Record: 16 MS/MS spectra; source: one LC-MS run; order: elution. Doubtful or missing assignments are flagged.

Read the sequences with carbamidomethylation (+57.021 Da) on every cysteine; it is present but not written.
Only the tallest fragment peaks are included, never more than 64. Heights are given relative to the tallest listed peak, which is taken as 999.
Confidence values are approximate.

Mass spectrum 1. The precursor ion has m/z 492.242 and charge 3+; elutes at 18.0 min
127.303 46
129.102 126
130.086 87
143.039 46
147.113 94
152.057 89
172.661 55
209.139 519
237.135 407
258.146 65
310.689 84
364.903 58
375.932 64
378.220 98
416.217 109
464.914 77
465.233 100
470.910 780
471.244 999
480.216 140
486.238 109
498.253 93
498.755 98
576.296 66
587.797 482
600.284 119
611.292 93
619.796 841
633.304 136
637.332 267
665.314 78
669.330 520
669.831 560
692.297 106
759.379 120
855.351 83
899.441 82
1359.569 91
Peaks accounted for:
- y1, 147.113
- y4, 480.216
- y6, 692.297
- y7, 855.351
- y10²⁺, 619.796
- y11²⁺, 669.330
- b2, 237.135
- b5²⁺, 310.689
- b8²⁺, 498.253
- b10²⁺, 600.284
- y1-H2O, 129.102
- y1-NH3, 130.086
- y2-H2O, 258.146
- y4-CH4SO, 416.217
- y10-CH4SO²⁺, 587.797
- y10-NH3²⁺, 611.292
- y11-CH4SO²⁺, 637.332
- a2, 209.139
- p-CH4SO³⁺, 470.910
- p-H2O³⁺, 486.238
- p-CH4SO³⁺ M+1, 471.244
- b8²⁺ M+1, 498.755
- y11²⁺ M+1, 669.831
ID: HVLNRYPDGM(ox)EK
Confidence in the match: near certain
Mods: oxidation on M10; Calculated monoisotopic mass: 1473.7034 Da; Species: Ferrimicrobium acidiphilum; Precursor neutral mass: 1473.704 Da

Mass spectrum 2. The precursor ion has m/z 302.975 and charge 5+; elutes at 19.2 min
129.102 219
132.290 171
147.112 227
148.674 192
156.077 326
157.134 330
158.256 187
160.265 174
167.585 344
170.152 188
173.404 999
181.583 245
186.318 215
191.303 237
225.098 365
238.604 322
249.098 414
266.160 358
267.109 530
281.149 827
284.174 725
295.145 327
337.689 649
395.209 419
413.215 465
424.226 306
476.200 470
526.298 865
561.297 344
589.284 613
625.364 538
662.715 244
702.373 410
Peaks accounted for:
- y1, 147.112
- y2, 284.174
- y3, 413.215
- y4, 526.298
- y5, 625.364
- y1-H2O, 129.102
- y2-H2O, 266.160
- y3-H2O, 395.209
- a2, 157.134
ID: AIIHSHGGIVLEHK
Confidence in the match: very likely
Mods: none; Calculated monoisotopic mass: 1509.8416 Da; Species: Ferrimicrobium acidiphilum; Precursor neutral mass: 1509.839 Da

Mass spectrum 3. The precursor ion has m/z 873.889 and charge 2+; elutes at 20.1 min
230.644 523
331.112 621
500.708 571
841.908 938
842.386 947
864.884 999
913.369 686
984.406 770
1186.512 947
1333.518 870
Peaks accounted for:
- y8, 913.369
- y9, 984.406
- y11, 1186.512
- y12, 1333.518
- p-H2O²⁺, 864.884
ID: LGTAAM(ox)TTAGMSTDQM(ox)K
Confidence in the match: toss-up
Other possibilities: LGTAAM(ox)TTAGM(ox)STDQMK, toss-up
Too few site-determining ions to place the modification firmly.
Species: Ferrimicrobium acidiphilum; Precursor neutral mass: 1745.763 Da

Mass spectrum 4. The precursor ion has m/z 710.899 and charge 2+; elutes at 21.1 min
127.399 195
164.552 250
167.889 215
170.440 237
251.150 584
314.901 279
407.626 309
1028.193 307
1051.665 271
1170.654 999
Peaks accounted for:
- y10, 1170.654
- b2, 251.150
ID: LHAVVDEQQILR
Confidence in the match: toss-up
Precursor neutral mass: 1419.783 Da

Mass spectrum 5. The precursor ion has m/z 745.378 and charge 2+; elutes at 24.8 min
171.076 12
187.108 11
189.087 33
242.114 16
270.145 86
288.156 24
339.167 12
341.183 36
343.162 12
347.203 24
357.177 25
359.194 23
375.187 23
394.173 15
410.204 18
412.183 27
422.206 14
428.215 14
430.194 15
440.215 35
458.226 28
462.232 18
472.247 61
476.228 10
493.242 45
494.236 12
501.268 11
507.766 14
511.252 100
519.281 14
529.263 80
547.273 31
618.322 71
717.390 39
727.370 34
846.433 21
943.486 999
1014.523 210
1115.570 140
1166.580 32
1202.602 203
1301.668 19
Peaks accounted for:
- y3, 347.203
- y4, 462.232
- y6, 618.322
- y7, 717.390
- y8, 846.433
- y9, 943.486
- y9²⁺, 472.247
- y10, 1014.523
- y10²⁺, 507.766
- y11, 1115.570
- y12, 1202.602
- y13, 1301.668
- b2, 189.087
- b3, 288.156
- b4, 375.187
- b6, 547.273
- b2-H2O, 171.076
- b3-H2O, 270.145
- b4-H2O, 357.177
- b5-H2O, 458.226
- b6-H2O, 529.263
- a6, 519.281
- int(SV), 187.108
- int(GVDA), 343.162
- int(VSTA), 359.194
ID: TSVSTAPEVGVDATR
Confidence in the match: near certain
Mods: none; Calculated monoisotopic mass: 1488.7420 Da; Species: Ferrimicrobium acidiphilum; Precursor neutral mass: 1488.741 Da

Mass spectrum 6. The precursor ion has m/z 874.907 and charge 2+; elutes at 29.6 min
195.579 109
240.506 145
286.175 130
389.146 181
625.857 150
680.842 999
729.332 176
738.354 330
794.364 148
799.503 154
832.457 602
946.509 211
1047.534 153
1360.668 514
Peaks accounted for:
- y8, 832.457
- y9, 946.509
- y10, 1047.534
- y13, 1360.668
- y13²⁺, 680.842
- y14²⁺, 738.354
- b3, 389.146
ID: SWDPESTNPTTTLGSR
Confidence in the match: very likely
Mods: none; Calculated monoisotopic mass: 1747.8013 Da; Species: Ferrimicrobium acidiphilum; Precursor neutral mass: 1747.799 Da

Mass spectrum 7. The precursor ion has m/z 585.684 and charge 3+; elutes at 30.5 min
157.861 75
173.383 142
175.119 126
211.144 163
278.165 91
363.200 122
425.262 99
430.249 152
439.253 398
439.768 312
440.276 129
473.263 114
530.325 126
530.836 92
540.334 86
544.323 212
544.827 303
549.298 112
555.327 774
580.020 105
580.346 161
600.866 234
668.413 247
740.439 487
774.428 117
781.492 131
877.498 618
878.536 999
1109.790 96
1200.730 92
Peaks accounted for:
- y1, 175.119
- y5, 555.327
- y5²⁺, 278.165
- y6, 668.413
- y7, 781.492
- y8, 878.536
- y8²⁺, 439.768
- b5, 540.334
- b7, 740.439
- b8, 877.498
- b8²⁺, 439.253
- b10²⁺, 544.323
- b11, 1200.730
- b11²⁺, 600.866
- b8-H2O²⁺, 430.249
- p-NH3³⁺, 580.020
- int(PL), 211.144
ID: RVVGQLSHPLLPPSVR
Confidence in the match: very likely
Mods: none; Calculated monoisotopic mass: 1754.0315 Da; Species: Ferrimicrobium acidiphilum; Precursor neutral mass: 1754.030 Da

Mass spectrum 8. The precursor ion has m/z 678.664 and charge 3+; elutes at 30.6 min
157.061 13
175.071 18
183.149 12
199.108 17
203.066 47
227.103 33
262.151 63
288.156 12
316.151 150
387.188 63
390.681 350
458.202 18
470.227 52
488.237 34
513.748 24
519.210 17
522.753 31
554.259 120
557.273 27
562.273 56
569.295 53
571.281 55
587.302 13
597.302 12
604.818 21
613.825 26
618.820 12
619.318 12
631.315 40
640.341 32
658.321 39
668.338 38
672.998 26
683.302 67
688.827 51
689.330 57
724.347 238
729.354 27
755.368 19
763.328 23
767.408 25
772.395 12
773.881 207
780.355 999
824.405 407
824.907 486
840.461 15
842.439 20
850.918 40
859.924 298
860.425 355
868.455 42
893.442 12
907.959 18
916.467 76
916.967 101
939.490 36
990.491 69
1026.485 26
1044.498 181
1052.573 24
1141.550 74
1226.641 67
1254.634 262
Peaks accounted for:
- y2, 262.151
- y4, 554.259
- y5, 683.302
- y6, 780.355
- y6²⁺, 390.681
- y7, 893.442
- y8, 990.491
- y10²⁺, 631.315
- y11²⁺, 688.827
- y12²⁺, 724.347
- y13²⁺, 773.881
- y14²⁺, 824.405
- y15²⁺, 859.924
- y16²⁺, 916.467
- b2, 203.066
- b3, 316.151
- b4, 387.188
- b5, 488.237
- b6, 587.302
- b10, 1044.498
- b10²⁺, 522.753
- b11, 1141.550
- b11²⁺, 571.281
- b12, 1254.634
- y6-NH3, 763.328
- y15-H2O²⁺, 850.918
- y16-NH3²⁺, 907.959
- b5-H2O, 470.227
- b6-H2O, 569.295
- b10-H2O, 1026.485
- b10-H2O²⁺, 513.748
- b11-H2O²⁺, 562.273
- b12-H2O²⁺, 618.820
- a2, 175.071
- a3, 288.156
- a12, 1226.641
- int(PE-CO), 199.108
- int(PE), 227.103
- int(ADRD), 458.202
- int(PEYE), 519.210
- b12-H2O²⁺ M+1, 619.318
- y11²⁺ M+1, 689.330
- y14²⁺ M+1, 824.907
- y15²⁺ M+1, 860.425
- y16²⁺ M+1, 916.967
ID: SDLATVADRDPIPEYESR
Confidence in the match: near certain
Mods: none; Calculated monoisotopic mass: 2032.9702 Da; Species: Ferrimicrobium acidiphilum; Precursor neutral mass: 2032.970 Da

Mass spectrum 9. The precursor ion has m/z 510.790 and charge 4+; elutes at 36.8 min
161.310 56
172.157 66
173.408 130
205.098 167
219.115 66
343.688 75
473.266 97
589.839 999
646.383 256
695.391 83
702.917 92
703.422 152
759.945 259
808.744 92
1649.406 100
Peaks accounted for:
- y11²⁺, 589.839
- y12²⁺, 646.383
- y13²⁺, 702.917
- y14²⁺, 759.945
- b2, 205.098
- int(AF), 219.115
- y13²⁺ M+1, 703.422
ID: FGAFVNILPGRDGLVHISK
Confidence in the match: very likely
Mods: none; Calculated monoisotopic mass: 2039.1316 Da; Species: Ferrimicrobium acidiphilum; Precursor neutral mass: 2039.131 Da

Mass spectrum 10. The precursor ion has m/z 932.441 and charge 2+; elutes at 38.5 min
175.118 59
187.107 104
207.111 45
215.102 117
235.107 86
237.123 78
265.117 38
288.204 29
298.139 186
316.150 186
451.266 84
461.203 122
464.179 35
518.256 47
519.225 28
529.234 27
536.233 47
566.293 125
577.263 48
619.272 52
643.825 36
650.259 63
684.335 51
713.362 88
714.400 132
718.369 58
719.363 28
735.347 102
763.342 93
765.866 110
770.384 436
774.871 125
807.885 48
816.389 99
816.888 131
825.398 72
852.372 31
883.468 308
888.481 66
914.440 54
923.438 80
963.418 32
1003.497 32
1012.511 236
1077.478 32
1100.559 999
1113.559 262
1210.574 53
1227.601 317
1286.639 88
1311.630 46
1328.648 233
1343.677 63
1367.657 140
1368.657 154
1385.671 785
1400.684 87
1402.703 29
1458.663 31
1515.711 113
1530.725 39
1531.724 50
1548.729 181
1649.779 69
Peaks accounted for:
- y1, 175.118
- y2, 288.204
- y3, 451.266
- y4, 566.293
- y5, 713.362
- y6, 770.384
- y7, 883.468
- y8, 1012.511
- y9, 1113.559
- y10, 1227.601
- y11, 1328.648
- y12, 1385.671
- y13, 1548.729
- y13²⁺, 774.871
- y14, 1649.779
- y14²⁺, 825.398
- b2, 215.102
- b3, 316.150
- b5, 536.233
- b8, 852.372
- y10-NH3, 1210.574
- y11-NH3, 1311.630
- y12-H2O, 1367.657
- y12-H2O²⁺, 684.335
- y13-H2O, 1530.725
- y13-H2O²⁺, 765.866
- y14-H2O²⁺, 816.389
- y14-NH3²⁺, 816.888
- b3-H2O, 298.139
- b4-H2O, 461.203
- b6-H2O, 619.272
- b10-NH3, 1077.478
- a2, 187.107
- p-H2O²⁺, 923.438
- int(TY-CO), 237.123
- int(TY), 265.117
- y12-H2O M+1, 1368.657
- y13-H2O M+1, 1531.724
ID: DVTYGTNTELGFDYLR
Confidence in the match: near certain
Mods: none; Calculated monoisotopic mass: 1862.8687 Da; Species: Ferrimicrobium acidiphilum; Precursor neutral mass: 1862.867 Da
Probably mixed in: AYIDGGWPDGLTVEVDR (2+, m/z 931.95): b2 235.107, y4 518.256, b6 577.263, y6 718.369, b7 763.342, y8 888.481, y10 1100.559, y11 1286.639, y13 1400.684, y14 1515.711

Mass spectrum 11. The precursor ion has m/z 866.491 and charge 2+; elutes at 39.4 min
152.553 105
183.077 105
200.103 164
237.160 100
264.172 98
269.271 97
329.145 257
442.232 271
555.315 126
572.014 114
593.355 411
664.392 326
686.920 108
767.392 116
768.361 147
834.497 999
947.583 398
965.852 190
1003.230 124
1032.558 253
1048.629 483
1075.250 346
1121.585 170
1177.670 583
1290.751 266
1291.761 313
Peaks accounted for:
- y5, 593.355
- y6, 664.392
- y8, 834.497
- y9, 947.583
- y10, 1048.629
- y11, 1177.670
- y12, 1290.751
- b2, 200.103
- b3, 329.145
- b4, 442.232
- b5, 555.315
- b2-NH3, 183.077
- b7-H2O, 767.392
- y12 M+1, 1291.761
ID: AQELLETLGLAPIAHR
Confidence in the match: near certain
Mods: none; Calculated monoisotopic mass: 1730.9679 Da; Species: Ferrimicrobium acidiphilum; Precursor neutral mass: 1730.967 Da

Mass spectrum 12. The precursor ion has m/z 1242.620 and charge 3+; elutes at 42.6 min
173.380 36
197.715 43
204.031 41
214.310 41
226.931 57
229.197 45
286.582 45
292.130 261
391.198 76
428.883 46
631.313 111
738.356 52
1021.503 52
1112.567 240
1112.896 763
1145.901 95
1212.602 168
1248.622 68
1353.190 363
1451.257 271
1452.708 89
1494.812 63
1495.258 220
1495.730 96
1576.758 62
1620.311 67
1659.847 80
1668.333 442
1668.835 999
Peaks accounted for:
- y23²⁺, 1212.602
- y26²⁺, 1353.190
- y28²⁺, 1451.257
- y32²⁺, 1668.333
- b3, 292.130
- b4, 391.198
- b7, 738.356
- b10, 1021.503
- b32²⁺, 1668.835
- y32-NH3²⁺, 1659.847
- int(PSYSPV), 631.313
ID: GYAVPSYSPVPLAPANPFADANSKTNPYPYSVTAAK
Confidence in the match: toss-up
Precursor neutral mass: 3724.838 Da

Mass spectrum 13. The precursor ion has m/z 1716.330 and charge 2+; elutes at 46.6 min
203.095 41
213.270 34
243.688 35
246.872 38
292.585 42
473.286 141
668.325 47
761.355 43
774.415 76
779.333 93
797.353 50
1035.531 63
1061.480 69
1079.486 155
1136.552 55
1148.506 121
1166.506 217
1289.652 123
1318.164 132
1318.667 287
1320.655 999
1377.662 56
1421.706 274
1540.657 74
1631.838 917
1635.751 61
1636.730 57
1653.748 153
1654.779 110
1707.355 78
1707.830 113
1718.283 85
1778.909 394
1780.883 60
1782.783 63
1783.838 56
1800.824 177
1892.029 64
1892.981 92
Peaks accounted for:
- y4, 473.286
- y7, 774.415
- y9, 1035.531
- y10, 1136.552
- y12, 1320.655
- y13, 1421.706
- y15, 1631.838
- y16, 1778.909
- y17, 1892.029
- y24²⁺, 1289.652
- y25²⁺, 1318.164
- b8, 797.353
- b12, 1079.486
- b13, 1166.506
- b16, 1540.657
- b17, 1653.748
- b18, 1800.824
- b8-H2O, 779.333
- b12-H2O, 1061.480
- b13-H2O, 1148.506
- b17-H2O, 1635.751
- b17-NH3, 1636.730
- b18-H2O, 1782.783
- p-H2O²⁺, 1707.355
- p-NH3²⁺, 1707.830
- y25²⁺ M+1, 1318.667
ID: GGTAYFAEGPGASPNYIFPLTPSTNFSVDNLAR
Confidence in the match: very likely
Mods: none; Calculated monoisotopic mass: 3430.6470 Da; Species: Ferrimicrobium acidiphilum; Precursor neutral mass: 3430.645 Da

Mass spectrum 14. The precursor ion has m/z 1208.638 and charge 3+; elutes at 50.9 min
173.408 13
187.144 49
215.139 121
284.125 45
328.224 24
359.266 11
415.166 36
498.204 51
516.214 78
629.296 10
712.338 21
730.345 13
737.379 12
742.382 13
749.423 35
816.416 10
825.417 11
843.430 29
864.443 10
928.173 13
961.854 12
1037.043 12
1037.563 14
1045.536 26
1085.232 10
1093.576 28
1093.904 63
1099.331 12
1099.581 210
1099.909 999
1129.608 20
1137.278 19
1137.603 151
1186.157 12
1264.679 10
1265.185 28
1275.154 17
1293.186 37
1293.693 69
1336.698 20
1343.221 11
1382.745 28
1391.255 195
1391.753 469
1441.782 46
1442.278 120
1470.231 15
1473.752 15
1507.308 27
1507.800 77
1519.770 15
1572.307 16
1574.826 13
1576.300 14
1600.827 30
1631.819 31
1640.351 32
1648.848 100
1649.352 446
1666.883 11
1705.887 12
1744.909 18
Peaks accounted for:
- y3, 359.266
- y6, 749.423
- y7, 864.443
- y11, 1336.698
- y12, 1473.752
- y12²⁺, 737.379
- y14, 1631.819
- y14²⁺, 816.416
- y15, 1744.909
- y18²⁺, 1037.043
- y19²⁺, 1093.576
- y23²⁺, 1264.679
- y24²⁺, 1293.186
- y26²⁺, 1391.255
- y27²⁺, 1441.782
- y28²⁺, 1507.308
- y31²⁺, 1648.848
- b2, 215.139
- b3, 328.224
- b7, 742.382
- b8, 843.430
- y26-NH3²⁺, 1382.745
- y31-NH3²⁺, 1640.351
- b8-H2O, 825.417
- a2, 187.144
- int(PGE), 284.125
- int(PGEM), 415.166
- int(PGEMT), 516.214
- y23²⁺ M+1, 1265.185
- y24²⁺ M+1, 1293.693
- y26²⁺ M+1, 1391.753
- y27²⁺ M+1, 1442.278
- y28²⁺ M+1, 1507.800
ID: TLIPGEMTPVGGTIALTNIIGTHEPFVDQFDVLK
Confidence in the match: very likely
Mods: none; Calculated monoisotopic mass: 3622.8957 Da; Species: Ferrimicrobium acidiphilum; Precursor neutral mass: 3622.892 Da

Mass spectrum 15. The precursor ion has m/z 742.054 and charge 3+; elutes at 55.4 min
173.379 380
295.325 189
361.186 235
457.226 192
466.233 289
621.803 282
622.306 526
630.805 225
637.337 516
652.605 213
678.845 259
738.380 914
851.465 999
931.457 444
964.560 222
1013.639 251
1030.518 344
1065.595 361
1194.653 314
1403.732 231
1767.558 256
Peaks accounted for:
- y3, 361.186
- y5, 637.337
- y6, 738.380
- y7, 851.465
- y8, 964.560
- y9, 1065.595
- y10, 1194.653
- b9, 931.457
- b9²⁺, 466.233
- b10, 1030.518
- b12²⁺, 630.805
- b9-H2O²⁺, 457.226
- b12-H2O²⁺, 621.803
- b12-NH3²⁺, 622.306
- b13-NH3²⁺, 678.845
ID: TSRDEAVTAVETLLTYLGER
Confidence in the match: very likely
Mods: none; Calculated monoisotopic mass: 2223.1383 Da; Species: Ferrimicrobium acidiphilum; Precursor neutral mass: 2223.140 Da

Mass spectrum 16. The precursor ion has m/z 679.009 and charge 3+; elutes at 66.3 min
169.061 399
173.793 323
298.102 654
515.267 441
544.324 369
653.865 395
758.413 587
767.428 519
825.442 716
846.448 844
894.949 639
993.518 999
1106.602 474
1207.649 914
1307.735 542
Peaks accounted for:
- y4, 544.324
- y7, 846.448
- y8, 993.518
- y9, 1106.602
- y10, 1207.649
- y11²⁺, 653.865
- y13²⁺, 767.428
- b2-H2O, 169.061
- b3-H2O, 298.102
ID: EGEADQVVTLFSSQFHIK
Confidence in the match: very likely
Mods: none; Calculated monoisotopic mass: 2034.0058 Da; Species: Ferrimicrobium acidiphilum; Precursor neutral mass: 2034.005 Da

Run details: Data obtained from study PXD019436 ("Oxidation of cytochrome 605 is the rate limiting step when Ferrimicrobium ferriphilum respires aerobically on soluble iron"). The sample was sourced from Ferrimicrobium acidiphilum DSM 19497. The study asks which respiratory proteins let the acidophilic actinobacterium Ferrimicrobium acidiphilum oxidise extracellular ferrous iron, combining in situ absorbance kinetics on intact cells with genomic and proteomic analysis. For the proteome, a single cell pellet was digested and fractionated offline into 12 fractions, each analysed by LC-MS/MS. Sample conditions: strain: DSM 19497; material: cells. Protease: trypsin. Instrument: Orbitrap Fusion; fragmentation: HCD.